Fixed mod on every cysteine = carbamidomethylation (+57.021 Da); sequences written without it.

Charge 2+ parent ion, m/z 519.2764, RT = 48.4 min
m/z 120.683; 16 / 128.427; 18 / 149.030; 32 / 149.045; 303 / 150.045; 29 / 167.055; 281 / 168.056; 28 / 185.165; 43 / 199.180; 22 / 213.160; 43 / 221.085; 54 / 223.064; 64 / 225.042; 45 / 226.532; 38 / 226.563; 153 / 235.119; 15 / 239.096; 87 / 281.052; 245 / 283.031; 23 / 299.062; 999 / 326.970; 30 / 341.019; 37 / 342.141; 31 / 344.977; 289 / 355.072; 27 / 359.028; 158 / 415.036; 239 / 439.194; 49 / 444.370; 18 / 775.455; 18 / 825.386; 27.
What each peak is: 439.194 = y4, 185.165 = a2, 213.160 = b2, 342.141 = y3, 825.386 = y7
Candidate: VLIICPHDA
Probability: 65%

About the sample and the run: Origin (species): Fervidobacterium islandicum. Sample details: strain: H-21; genome: CP126499. Protein cleavage by trypsin. What were the spectra measured on? Orbitrap Exploris 480.